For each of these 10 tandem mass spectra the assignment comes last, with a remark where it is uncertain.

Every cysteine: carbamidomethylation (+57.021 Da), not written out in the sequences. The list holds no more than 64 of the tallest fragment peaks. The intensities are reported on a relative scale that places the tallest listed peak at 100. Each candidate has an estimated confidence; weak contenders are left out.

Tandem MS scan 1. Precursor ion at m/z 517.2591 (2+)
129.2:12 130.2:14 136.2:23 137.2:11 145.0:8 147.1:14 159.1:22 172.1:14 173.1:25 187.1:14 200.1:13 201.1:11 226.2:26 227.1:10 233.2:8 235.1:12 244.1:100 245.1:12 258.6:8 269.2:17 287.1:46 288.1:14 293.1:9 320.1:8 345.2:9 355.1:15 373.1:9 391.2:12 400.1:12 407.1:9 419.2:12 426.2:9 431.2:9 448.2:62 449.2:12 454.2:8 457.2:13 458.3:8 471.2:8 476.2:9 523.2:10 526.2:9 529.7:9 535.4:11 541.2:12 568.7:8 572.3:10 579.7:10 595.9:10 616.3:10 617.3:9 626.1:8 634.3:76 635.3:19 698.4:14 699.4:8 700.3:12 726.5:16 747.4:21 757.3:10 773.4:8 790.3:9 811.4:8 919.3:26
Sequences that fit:
* N(deam)GNIWGFPK (prob. 80%)
* NGN(deam)IWGFPK (prob. 20%)
Source protein: Geranylgeranyl reductase (Tery_3777, Q10Y50)
Position in protein: 186-194
Taxon: Trichodesmium erythraeum
Marked peaks, assuming the first:
m/z 145.0: a2
m/z 147.1: y1
m/z 159.1: immonium W
m/z 173.1: b2
m/z 244.1: y2
m/z 287.1: b3
m/z 391.2: y3
m/z 400.1: b4
m/z 431.2: y4-NH3 or y7++
m/z 448.2: y4
m/z 449.2: y4 13C
m/z 626.1: b6-NH3
m/z 634.3: y5
m/z 635.3: y5 13C
m/z 747.4: y6
m/z 790.3: b7

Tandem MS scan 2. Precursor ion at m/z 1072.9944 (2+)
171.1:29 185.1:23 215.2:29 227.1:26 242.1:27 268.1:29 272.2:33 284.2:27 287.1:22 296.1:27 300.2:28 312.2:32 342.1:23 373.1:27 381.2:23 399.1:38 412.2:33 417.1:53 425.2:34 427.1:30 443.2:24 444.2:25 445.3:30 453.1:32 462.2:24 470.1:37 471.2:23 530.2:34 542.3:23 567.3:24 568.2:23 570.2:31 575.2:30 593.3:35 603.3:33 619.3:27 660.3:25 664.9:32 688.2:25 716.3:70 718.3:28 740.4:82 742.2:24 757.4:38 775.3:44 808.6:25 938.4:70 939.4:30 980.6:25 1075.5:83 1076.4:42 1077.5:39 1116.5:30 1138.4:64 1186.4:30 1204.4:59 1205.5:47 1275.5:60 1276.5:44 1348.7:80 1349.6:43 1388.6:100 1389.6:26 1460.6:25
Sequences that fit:
* N(deam)GEDIQVLAEGYDFYASPR (prob. 90%)
Calculated monoisotopic mass: 2143.9698 Da
Error: +2.1 ppm
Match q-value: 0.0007
Source protein: Peptidase S9, prolyl oligopeptidase active site region (Tery_1371, Q115Z2)
Position in protein: 155-173
Taxon: Trichodesmium erythraeum
Marked peaks:
m/z 272.2: y2
m/z 284.2: b3-H2O
m/z 342.1: y3-NH3
m/z 399.1: b4-H2O
m/z 417.1: b4
m/z 530.2: b5
m/z 593.3: y5
m/z 740.4: y6
m/z 757.4: b7
m/z 808.6: y14++
m/z 1075.5: y9
m/z 1076.4: y9 13C
m/z 1186.4: y10-H2O
m/z 1204.4: y10
m/z 1205.5: y10 13C
m/z 1275.5: y11
m/z 1276.5: y11 13C
m/z 1388.6: y12
m/z 1389.6: y12 13C

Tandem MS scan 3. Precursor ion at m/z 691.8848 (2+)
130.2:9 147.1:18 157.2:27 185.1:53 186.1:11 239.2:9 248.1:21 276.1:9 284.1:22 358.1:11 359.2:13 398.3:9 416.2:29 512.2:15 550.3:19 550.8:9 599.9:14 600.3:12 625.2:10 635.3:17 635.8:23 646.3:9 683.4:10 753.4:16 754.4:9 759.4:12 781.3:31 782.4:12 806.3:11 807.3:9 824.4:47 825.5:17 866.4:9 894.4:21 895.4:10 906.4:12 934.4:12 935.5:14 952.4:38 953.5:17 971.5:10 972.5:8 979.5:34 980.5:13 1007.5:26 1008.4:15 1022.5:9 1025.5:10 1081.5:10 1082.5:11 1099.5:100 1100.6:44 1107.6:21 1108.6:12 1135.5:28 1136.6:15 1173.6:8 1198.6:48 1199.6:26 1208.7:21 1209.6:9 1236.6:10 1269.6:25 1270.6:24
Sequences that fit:
* IAVFQAEILQTK plus a sodium ion in place of a proton (+21.982 Da), site not determined (prob. 90%)
Source protein: Uncharacterized protein (Tery_0600, Q118N0)
Taxon: Trichodesmium erythraeum
Marked peaks:
m/z 147.1: y1
m/z 157.2: a2
m/z 185.1: b2
m/z 248.1: y2
m/z 284.1: b3
m/z 550.3: y9++
m/z 599.9: y10++
m/z 635.3: y11++
m/z 753.4: y6
m/z 754.4: y6 13C
m/z 781.3: b7
m/z 782.4: b7 13C
m/z 806.3: y7-H2O
m/z 824.4: y7
m/z 825.5: y7 13C
m/z 866.4: a8
m/z 894.4: b8
m/z 895.4: b8 13C
m/z 934.4: y8-H2O
m/z 935.5: y8-NH3
m/z 952.4: y8
m/z 953.5: y8 13C
m/z 979.5: a9
m/z 1007.5: b9
m/z 1008.4: b9 13C
m/z 1081.5: y9-H2O
m/z 1082.5: y9-NH3
m/z 1099.5: y9
m/z 1100.6: y9 13C
m/z 1107.6: a10
m/z 1135.5: b10
m/z 1136.6: b10 13C
m/z 1198.6: y10
m/z 1199.6: y10 13C
m/z 1236.6: b11
m/z 1269.6: y11
m/z 1270.6: y11 13C

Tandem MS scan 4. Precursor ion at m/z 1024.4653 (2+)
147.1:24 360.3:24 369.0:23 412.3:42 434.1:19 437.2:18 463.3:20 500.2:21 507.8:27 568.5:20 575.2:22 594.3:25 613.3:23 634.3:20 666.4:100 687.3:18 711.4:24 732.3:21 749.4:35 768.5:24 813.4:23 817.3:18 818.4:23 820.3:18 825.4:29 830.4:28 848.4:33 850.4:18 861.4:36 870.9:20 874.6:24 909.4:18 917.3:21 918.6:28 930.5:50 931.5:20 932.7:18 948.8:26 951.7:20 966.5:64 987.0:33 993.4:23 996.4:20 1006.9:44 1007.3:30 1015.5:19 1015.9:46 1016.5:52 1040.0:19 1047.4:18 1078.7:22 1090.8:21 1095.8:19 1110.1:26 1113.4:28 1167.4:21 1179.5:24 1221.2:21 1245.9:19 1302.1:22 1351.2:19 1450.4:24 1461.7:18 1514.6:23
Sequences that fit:
* KDTLNGSGGNDQINGGGSNDK (prob. 25%)
* other (prob. 75%)
Marked peaks:
m/z 147.1: y1
m/z 463.3: y4
m/z 594.3: b12++
m/z 634.3: y7
m/z 813.4: b9-NH3
m/z 830.4: b9
m/z 861.4: y9
m/z 1015.9: prec-H2O++

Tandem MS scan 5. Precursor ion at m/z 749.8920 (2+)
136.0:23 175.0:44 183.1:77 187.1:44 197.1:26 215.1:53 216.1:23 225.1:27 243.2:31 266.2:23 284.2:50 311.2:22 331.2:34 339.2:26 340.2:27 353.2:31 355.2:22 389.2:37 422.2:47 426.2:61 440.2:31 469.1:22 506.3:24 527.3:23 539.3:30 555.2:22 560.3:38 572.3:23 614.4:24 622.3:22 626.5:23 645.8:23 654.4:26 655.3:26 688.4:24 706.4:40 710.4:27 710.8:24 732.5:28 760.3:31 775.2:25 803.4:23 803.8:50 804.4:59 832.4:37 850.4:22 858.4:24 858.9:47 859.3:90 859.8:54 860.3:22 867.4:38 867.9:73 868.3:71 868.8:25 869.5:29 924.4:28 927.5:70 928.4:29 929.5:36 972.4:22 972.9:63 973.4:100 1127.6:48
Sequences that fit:
* ELQSLCLDIAAHK via the M+1 peak (prob. 99%)
Calculated monoisotopic mass: 1496.7657 Da
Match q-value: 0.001
Source protein: DNA-directed RNA polymerase subunit beta (rpoB, Q110H1)
Position in protein: 1049-1061
Taxon: Trichodesmium erythraeum
Marked peaks:
m/z 215.1: a2
m/z 225.1: b2-H2O
m/z 243.2: b2
m/z 266.2: y2-H2O
m/z 284.2: y2
m/z 353.2: b3-H2O
m/z 355.2: y3
m/z 426.2: y4
m/z 440.2: b4-H2O
m/z 539.3: y5
m/z 654.4: y6
m/z 927.5: y8
m/z 928.4: y8 13C
m/z 1127.6: y10

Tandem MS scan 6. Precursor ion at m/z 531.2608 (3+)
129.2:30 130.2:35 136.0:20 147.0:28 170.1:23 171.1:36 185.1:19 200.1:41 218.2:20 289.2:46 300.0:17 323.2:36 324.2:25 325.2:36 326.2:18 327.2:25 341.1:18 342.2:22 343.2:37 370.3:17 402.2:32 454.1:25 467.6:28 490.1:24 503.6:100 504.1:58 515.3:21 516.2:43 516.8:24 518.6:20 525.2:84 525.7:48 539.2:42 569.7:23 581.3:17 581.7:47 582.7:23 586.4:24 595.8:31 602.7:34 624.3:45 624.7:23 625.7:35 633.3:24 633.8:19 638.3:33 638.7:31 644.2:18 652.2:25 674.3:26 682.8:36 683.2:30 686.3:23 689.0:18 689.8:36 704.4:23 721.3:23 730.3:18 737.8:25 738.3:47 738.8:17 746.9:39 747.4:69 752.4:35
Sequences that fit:
* VNLTDFYDAILAAK + a calcium ion in place of two protons (+37.947 Da) (site open) (prob. 90%)
Source protein: Transcriptional regulator, AbrB family (Tery_0216, Q119W9)
Position in protein: 46-59
Taxon: Trichodesmium erythraeum
Marked peaks:
m/z 136.0: immonium Y
m/z 147.0: y1
m/z 200.1: y2-H2O
m/z 218.2: y2
m/z 289.2: y3
m/z 327.2: b3
m/z 370.3: y7++
m/z 402.2: y4
m/z 503.6: b8++
m/z 515.3: y5
m/z 539.2: b9++
m/z 586.4: y6
m/z 595.8: b10++
m/z 633.3: y11++
m/z 652.2: b11++
m/z 689.8: y12++
m/z 746.9: y13++

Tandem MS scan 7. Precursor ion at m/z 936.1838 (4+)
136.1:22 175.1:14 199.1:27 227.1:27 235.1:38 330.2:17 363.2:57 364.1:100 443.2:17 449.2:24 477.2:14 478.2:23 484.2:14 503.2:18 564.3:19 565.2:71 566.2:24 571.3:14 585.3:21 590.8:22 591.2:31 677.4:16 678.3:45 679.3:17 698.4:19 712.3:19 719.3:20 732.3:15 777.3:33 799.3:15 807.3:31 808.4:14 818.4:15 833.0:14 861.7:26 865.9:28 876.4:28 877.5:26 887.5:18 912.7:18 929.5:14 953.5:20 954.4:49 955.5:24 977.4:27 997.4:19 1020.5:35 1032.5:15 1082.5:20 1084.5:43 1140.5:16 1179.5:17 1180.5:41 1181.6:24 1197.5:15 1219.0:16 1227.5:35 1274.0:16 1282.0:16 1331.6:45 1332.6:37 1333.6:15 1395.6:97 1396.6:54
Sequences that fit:
* KVEIDTLSYQEGAQAVHWSCDGSPEFEISN(deam)STR (prob. 80%)
* other (prob. 20%)
Marked peaks:
m/z 136.1: immonium Y
m/z 175.1: y1
m/z 363.2: y3
m/z 478.2: y4
m/z 565.2: y5
m/z 566.2: y5 13C
m/z 585.3: b5
m/z 590.8: y10++
m/z 678.3: y6
m/z 679.3: y6 13C
m/z 799.3: b7
m/z 807.3: y7
m/z 808.4: y7 13C
m/z 954.4: y8
m/z 955.5: y8 13C
m/z 1032.5: b9-NH3
m/z 1180.5: y10
m/z 1181.6: y10 13C
m/z 1219.0: y22++
m/z 1274.0: y23-H2O++
m/z 1282.0: b23++

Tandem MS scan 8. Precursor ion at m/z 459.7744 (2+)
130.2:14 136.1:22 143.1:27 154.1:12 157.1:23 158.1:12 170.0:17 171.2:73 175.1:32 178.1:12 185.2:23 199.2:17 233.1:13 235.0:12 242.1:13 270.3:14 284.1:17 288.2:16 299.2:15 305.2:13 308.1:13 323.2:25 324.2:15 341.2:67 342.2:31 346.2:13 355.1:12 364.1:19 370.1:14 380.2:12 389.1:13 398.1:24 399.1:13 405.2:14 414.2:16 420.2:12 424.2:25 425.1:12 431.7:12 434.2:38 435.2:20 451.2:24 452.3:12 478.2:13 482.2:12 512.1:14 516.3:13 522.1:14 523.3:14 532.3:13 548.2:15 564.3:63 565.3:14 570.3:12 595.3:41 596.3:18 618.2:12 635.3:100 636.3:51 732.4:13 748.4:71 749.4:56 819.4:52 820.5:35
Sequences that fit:
* VALALFER (prob. 99%)
Calculated monoisotopic mass: 917.5335 Da
Error: +0.9 ppm
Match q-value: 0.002
Source protein: Fungal lipase-type domain-containing protein (Tery_3825, Q10Y05)
Position in protein: 214-221
Taxon: Trichodesmium erythraeum
Marked peaks:
m/z 143.1: a2
m/z 157.1: y1-H2O
m/z 171.2: b2
m/z 175.1: y1
m/z 284.1: b3
m/z 355.1: b4
m/z 434.2: y3-NH3
m/z 451.2: y3
m/z 564.3: y4
m/z 565.3: y4 13C
m/z 635.3: y5
m/z 636.3: y5 13C
m/z 748.4: y6
m/z 819.4: y7
m/z 820.5: y7 13C

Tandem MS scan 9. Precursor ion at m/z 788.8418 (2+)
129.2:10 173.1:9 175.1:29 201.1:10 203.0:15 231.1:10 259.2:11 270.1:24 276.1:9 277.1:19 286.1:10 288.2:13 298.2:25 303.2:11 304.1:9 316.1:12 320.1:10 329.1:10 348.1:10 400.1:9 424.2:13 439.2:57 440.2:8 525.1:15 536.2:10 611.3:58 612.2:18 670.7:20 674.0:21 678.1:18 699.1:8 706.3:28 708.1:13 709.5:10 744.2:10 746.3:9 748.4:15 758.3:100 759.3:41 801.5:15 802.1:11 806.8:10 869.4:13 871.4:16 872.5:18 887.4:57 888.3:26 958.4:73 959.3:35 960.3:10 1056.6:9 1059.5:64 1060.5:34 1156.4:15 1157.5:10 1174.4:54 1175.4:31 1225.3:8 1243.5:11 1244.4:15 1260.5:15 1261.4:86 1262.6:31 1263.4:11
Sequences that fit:
* DSISN(deam)TAEFGDYTR (prob. 90%)
Calculated monoisotopic mass: 1575.6689 Da
Error: +0.1 ppm
Source protein: Ketol-acid reductoisomerase (NADP(+)) (ilvC, Q10WP7)
Position in protein: 249-262
Taxon: Trichodesmium erythraeum
Marked peaks:
m/z 175.1: y1
m/z 203.0: b2
m/z 259.2: y2-NH3
m/z 276.1: y2
m/z 288.2: a3
m/z 298.2: b3-H2O
m/z 316.1: b3
m/z 439.2: y3
m/z 440.2: y3 13C
m/z 536.2: y4-H2O
m/z 611.3: y5
m/z 612.2: y5 13C
m/z 758.3: y6
m/z 759.3: y6 13C
m/z 869.4: y7-H2O
m/z 887.4: y7
m/z 888.3: y7 13C
m/z 958.4: y8
m/z 959.3: y8 13C
m/z 1059.5: y9
m/z 1060.5: y9 13C
m/z 1174.4: y10
m/z 1175.4: y10 13C
m/z 1243.5: y11-H2O
m/z 1261.4: y11
m/z 1262.6: y11 13C

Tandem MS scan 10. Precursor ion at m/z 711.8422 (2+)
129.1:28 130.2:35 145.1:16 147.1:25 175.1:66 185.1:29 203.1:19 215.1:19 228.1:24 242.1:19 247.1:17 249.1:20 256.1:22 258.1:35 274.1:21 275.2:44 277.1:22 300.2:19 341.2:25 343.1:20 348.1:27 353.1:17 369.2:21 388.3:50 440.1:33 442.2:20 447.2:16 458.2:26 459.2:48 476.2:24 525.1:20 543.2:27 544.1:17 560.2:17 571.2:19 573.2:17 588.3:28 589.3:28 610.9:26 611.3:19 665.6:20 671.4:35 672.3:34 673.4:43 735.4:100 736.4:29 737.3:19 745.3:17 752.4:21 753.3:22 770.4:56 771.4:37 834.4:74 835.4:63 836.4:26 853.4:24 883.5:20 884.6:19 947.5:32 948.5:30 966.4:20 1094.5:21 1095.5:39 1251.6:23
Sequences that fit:
* DSN(deam)GTLVM(ox)EALQK (prob. 98%)
Calculated monoisotopic mass: 1421.6708 Da
Error: -0.7 ppm
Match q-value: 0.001
Source protein: Fungal lipase-type domain-containing protein (Tery_3825, Q10Y05)
Position in protein: 176-188
Taxon: Trichodesmium erythraeum
Marked peaks:
m/z 129.1: y1-H2O
m/z 147.1: y1
m/z 175.1: a2
m/z 185.1: b2-H2O
m/z 203.1: b2
m/z 258.1: y2-NH3
m/z 275.2: y2
m/z 300.2: b3-H2O
m/z 388.3: y3
m/z 458.2: b5-H2O
m/z 459.2: y4
m/z 476.2: b5
m/z 588.3: y5
m/z 589.3: b6
m/z 610.9: y11++
m/z 735.4: y6
m/z 736.4: y6 13C
m/z 834.4: y7
m/z 947.5: y8

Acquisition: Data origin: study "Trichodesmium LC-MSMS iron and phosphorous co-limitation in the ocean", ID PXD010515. Sample species: Trichodesmium erythraeum IMS101. Experimental condition: strain: IMS101. Enzyme: trypsin. Instrument: Orbitrap Fusion. Low-resolution MS/MS; allow 0.5 m/z on fragment masses.